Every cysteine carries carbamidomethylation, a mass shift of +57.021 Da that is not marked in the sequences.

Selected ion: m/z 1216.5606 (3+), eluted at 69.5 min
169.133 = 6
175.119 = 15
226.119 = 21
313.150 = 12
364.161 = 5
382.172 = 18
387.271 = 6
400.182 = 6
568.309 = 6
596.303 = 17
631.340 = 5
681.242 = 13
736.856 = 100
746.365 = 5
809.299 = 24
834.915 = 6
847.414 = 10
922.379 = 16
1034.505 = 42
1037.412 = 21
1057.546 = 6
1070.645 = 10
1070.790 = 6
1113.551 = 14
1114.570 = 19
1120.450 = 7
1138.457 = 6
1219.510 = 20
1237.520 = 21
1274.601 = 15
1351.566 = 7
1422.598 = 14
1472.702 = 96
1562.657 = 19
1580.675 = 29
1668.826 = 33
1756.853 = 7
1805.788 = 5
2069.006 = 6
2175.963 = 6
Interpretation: (-17.03)-QNSCHAQLDTVGGAGTPQSSPVPTCGPLTDEDVIR
ID confidence: very strong, 99%
Monoisotopic mass: 3646.6628 Da | Error: -0.8 ppm | Backbone bonds with an ion: 20 of 34 | From protein: tRNA-dihydrouridine(47) synthase [NAD(P)(+)]-like (Dus3l, Q91XI1) | Species: Mus musculus
Fragment assignments: 175.119 y1 +R | 387.271 y3 +VI | 631.340 y5 +ED | 746.365 y6 +D | 847.414 y7 +T | 1057.546 y9 +PL | 1114.570 y10 +G | 1274.601 y11 +C | 1472.702 y13 +PT | 736.856 y13 2+ | 1668.826 y15 +PV | 834.915 y15 2+ | 1034.505 y19 2+ | 1113.551 y21 2+ +GT | 681.242 b6 | 809.299 b7 +Q | 922.379 b8 +L | 1037.412 b9 +D | 1138.457 b10 +T | 1237.520 b11 +V | 1351.566 b13 +GG | 1422.598 b14 +A | 1580.675 b16 +GT | 1805.788 b18 +PQ | 2175.963 b22 | 1120.450 b10-H2O | 1219.510 b11-H2O | 1562.657 b16-H2O | 226.119 internal-PQ | 313.150 internal-PQS | 400.182 internal-PQSS | 596.303 internal-PQSSPV

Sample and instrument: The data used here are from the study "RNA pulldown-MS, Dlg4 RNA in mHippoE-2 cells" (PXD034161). Organism(s): Mus musculus. Conditions of this sample: strain: mHippoE-2; material: hippocampal cell line lysate; extract: RNA pulldown, streptavidin-agarose, biotin elution. Protease for the digest: trypsin. Mass spectrometer: Q Exactive HF.